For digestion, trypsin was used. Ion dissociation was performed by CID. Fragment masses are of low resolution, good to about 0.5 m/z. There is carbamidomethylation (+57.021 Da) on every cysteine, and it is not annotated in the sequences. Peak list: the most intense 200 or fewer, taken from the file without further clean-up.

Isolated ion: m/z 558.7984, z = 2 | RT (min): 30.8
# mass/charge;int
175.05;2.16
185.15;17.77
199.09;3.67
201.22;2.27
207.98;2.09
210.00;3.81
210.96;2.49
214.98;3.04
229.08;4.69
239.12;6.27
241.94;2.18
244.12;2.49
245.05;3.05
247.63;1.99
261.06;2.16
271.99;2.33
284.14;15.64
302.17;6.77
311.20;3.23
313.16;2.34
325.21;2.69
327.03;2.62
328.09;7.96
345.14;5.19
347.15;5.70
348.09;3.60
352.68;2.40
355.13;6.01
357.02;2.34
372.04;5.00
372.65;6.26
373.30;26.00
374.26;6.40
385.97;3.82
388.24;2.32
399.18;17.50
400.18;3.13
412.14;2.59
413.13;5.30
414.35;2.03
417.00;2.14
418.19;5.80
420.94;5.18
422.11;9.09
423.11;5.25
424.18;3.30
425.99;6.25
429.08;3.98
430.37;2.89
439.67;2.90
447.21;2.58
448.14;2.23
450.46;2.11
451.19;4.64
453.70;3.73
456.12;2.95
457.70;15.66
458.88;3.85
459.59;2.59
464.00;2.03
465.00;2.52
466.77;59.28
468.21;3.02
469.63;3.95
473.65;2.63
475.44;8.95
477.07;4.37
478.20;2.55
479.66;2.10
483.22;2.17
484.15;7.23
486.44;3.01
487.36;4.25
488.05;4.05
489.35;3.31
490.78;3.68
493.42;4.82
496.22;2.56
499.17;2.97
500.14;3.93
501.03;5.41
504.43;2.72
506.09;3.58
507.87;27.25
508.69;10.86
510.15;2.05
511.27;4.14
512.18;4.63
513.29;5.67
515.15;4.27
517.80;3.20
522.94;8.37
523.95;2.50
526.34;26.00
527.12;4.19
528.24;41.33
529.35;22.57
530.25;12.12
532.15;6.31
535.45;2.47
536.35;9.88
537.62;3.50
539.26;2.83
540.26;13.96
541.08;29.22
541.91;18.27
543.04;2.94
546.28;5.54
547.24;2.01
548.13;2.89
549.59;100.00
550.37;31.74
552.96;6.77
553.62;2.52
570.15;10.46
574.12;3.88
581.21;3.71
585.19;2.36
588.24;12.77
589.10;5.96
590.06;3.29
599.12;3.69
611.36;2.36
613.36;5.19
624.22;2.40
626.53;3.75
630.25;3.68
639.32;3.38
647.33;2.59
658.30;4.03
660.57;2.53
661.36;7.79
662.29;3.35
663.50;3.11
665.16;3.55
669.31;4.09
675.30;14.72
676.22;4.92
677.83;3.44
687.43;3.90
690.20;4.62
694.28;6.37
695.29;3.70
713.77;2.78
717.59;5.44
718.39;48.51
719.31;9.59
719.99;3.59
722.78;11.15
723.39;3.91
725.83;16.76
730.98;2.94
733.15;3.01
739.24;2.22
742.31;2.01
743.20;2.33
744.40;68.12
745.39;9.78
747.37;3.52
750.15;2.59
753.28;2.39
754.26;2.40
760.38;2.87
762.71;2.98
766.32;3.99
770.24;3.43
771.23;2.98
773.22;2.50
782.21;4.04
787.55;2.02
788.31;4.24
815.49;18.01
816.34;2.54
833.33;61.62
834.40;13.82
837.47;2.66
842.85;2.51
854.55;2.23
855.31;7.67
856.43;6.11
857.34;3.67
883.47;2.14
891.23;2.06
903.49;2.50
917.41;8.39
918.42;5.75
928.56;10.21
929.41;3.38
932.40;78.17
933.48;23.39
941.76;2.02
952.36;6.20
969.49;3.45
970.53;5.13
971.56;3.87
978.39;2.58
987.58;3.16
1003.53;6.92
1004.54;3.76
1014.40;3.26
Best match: IAVDGGEQSLK
Probability: 99%
Other possibilities: none found
PTMs: none
Monoisotopic mass: 1115.5823 Da
Explained intensity: 33%
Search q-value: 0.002
Precursor neutral mass: 1115.582 Da
Residues whose order the peaks leave open: I1-A2, E7-Q8, S9-L10
Identified fragments: 185.15 b2, 284.14 b3, 347.15 y3, 399.18 b4, 400.18 b4 M+1, 457.70 y9-18^2, 466.77 y9^2, 513.29 b6, 549.59 p-18^2, 624.22 b7-18, 661.36 y6, 662.29 y6 M+1, 718.39 y7, 719.31 y7 M+1, 833.33 y8, 834.40 y8 M+1, 932.40 y9, 933.48 y9 M+1, 970.53 b10, 971.56 b10 M+1